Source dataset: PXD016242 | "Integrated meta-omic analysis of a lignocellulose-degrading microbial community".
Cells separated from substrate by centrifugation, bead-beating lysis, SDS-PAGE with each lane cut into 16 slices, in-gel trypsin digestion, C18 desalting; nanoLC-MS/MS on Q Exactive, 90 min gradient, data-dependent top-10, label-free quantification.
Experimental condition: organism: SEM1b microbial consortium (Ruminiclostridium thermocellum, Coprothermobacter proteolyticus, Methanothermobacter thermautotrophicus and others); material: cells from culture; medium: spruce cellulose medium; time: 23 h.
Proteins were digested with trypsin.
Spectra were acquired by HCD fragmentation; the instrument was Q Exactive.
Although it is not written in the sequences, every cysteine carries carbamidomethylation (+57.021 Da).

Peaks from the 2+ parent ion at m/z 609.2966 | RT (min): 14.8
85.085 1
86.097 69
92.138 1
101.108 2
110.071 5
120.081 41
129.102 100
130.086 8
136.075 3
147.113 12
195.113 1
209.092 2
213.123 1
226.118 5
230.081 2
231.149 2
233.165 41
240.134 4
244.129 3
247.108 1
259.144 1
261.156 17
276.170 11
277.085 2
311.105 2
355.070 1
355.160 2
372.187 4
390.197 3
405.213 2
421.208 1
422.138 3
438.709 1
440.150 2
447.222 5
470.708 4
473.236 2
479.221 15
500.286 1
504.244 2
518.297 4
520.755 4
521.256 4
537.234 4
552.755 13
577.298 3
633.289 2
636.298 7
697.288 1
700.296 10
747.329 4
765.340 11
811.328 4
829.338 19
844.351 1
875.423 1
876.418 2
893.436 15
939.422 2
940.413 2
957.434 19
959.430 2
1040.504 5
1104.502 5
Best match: IFKEYM[Oxidation]ENK, high
Mods: oxidation on M6; Formula: C55H84N12O17S; Calculated monoisotopic mass: 1216.5798 Da; Precursor mass error: -1.0 ppm; Explained intensity: 90%; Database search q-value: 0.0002; Protein: Glucose-6-phosphate isomerase (pgi, A3DBX9); Taxon: Acetivibrio thermocellus; Precursor neutral mass: 1216.579 Da; Order not shown by the fragments: none
Identified fragments: 86.10 = imm L/I | 101.11 = imm K | 120.08 = imm F | 129.10 = y1-H2O | 130.09 = y1-NH3 | 136.08 = imm Y | 147.11 = y1 | 233.17 = a2 | 244.13 = y2-NH3 | 261.16 = b2 | 276.17 = int FK | 277.09 = int M[Oxidation]E | 311.11 = int YM[Oxidation] | 372.19 = y3-H2O | 390.20 = y3 | 405.21 = int FKE | 421.21 = int KEY | 422.14 = int EYM[Oxidation]-H2O | 440.15 = int EYM[Oxidation] | 470.71 = b7-NH3 2+ | 473.24 = y4-CH4SO | 479.22 = b7 2+ | 500.29 = b4-H2O | 518.30 = b4 | 520.76 = y8-CH4SO 2+ | 521.26 = y8-CH4SO 2+ iso1 | 537.23 = y4 | 552.76 = y8 2+ | 577.30 = p-CH4SO 2+ | 636.30 = y5-CH4SO | 700.30 = y5 | 765.34 = y6-CH4SO | 811.33 = y6-H2O | 829.34 = y6 | 893.44 = y7-CH4SO | 939.42 = b7-H2O | 940.41 = b7-NH3 | 957.43 = b7 | 1040.50 = y8-CH4SO | 1104.50 = y8